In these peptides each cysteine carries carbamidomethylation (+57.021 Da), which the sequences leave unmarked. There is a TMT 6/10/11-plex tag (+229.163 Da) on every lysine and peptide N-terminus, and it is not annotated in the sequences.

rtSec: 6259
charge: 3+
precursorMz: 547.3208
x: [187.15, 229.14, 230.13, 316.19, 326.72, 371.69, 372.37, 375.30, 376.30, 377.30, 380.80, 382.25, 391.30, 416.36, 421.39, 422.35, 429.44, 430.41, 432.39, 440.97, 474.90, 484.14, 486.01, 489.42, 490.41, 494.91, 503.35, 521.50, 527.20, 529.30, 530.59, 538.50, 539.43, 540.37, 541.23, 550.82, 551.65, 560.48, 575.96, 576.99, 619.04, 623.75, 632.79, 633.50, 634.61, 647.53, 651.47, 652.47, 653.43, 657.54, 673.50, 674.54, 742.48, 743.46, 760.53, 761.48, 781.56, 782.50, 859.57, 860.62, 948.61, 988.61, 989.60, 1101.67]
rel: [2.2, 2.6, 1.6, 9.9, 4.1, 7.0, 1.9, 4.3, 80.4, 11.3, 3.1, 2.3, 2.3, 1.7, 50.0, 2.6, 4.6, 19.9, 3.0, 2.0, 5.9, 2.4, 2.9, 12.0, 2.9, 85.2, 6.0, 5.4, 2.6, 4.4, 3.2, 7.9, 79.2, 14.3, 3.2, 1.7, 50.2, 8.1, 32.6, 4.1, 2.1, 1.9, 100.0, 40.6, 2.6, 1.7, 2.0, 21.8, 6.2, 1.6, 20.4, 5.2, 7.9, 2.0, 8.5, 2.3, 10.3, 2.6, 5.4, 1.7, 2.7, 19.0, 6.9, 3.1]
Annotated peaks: 376.30 y1, 539.43 y2, 652.47 y3, 781.56 y4, 391.30 y4^2+, 440.97 y5^2+, 503.35 b3, 560.48 b4, 673.50 b5, 760.53 b6, 380.80 b6^2+, 859.57 b7, 430.41 b7^2+, 988.61 b8, 494.91 b8^2+, 1101.67 b9, 551.65 b9^2+, 632.79 b10^2+, 521.50 y2-18, 742.48 b6-18, 421.39 b7-18^2+, 377.30 y1 isotope, 540.37 y2 isotope, 653.43 y3 isotope, 674.54 b5 isotope, 743.46 b6-18 isotope, 761.48 b6 isotope, 782.50 y4 isotope, 860.62 b7 isotope, 989.60 b8 isotope
Top hit: MAAGISVELYK
Estimated confidence: very strong, 99%
Formula: C69[13C]8H128N14[15N]2O20S
Monoisotopic mass: 1638.9421 Da
Mass error: -0.9 ppm
Bond coverage: 8 of 10
Precursor neutral mass: 1638.941 Da
Order taken from the database: M1-A3

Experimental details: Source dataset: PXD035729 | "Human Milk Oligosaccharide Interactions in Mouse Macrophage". Sampled organism(s): Mus musculus. The sample: strain: RAW 264.7; material: macrophage cells; extract: streptavidin enrichment of probe-crosslinked proteins. Cleaved with trypsin. Which fragmentation method? CID. MS2 resolution: low (0.5 m/z tolerance).